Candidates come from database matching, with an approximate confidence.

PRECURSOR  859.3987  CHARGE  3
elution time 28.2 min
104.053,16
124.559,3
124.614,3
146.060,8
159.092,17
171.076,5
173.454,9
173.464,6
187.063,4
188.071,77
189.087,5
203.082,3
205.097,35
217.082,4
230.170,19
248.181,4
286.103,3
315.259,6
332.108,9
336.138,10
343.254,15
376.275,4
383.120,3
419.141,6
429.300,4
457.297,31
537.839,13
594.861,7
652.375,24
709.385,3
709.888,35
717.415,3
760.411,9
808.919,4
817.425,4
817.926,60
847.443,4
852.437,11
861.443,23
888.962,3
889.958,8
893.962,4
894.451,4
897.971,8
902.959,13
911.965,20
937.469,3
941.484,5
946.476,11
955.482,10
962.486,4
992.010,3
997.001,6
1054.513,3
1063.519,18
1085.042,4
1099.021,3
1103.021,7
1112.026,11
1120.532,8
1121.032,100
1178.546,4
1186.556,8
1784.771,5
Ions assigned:
y1 +W: 205.097
y2 +M: 336.138
b1 +[TMT6plex]-L: 343.254
b2 +N: 457.297
b4 +PY: 717.415
b5^2 +K[TMT6plex]: 537.839
b6^2 +N: 594.861
b7^2 +D: 652.375
b8^2 +D: 709.888
b9^2 +T: 760.411
b10^2 +D: 817.926
b11^2 +S: 861.443
b12^2 +T: 911.965
b13^2 +S: 955.482
b15^2 +TD: 1063.519
b16^2 +D: 1121.032
b17^2 +M: 1186.556
b10-H2O^2: 808.919
b11-H2O^2: 852.437
b12-H2O^2: 902.959
b13-H2O^2: 946.476
b14-H2O^2: 997.001
b15-H2O^2: 1054.513
b16-H2O^2: 1112.026
a1: 315.259
a2: 429.300
int. ST-H2O: 171.076
int. ST: 189.087
int. DT: 217.082
int. DDT: 332.108
int. DTDS: 419.141
int. PYK[TMT6plex]NDD: 962.486
M immonium: 104.053
W immonium: 159.092
intact tag: 230.170
Interpretation: [TMT6plex]-LNPYK[TMT6plex]NDDTDSTSTDDMW 99%
Mods: a TMT 6/10/11-plex tag on the N-terminus and a TMT 6/10/11-plex tag on K5
Chemical formula: C104[13C]8H168N24[15N]2O41S
Monoisotopic mass: 2575.1790 Da
Precursor error: -1.8 ppm
Cleavages seen: 15 of 17
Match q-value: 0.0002
Measured neutral mass: 2575.174 Da
Order taken from the database: P3-Y4, T14-D15

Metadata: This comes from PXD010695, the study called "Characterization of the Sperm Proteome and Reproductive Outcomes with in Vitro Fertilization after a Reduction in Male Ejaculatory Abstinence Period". The sample was sourced from Homo sapiens. Conditions of this sample: material: sperm from semen; clinical group: normal. Proteolytic enzyme: trypsin. Setup: Orbitrap Fusion, HCD.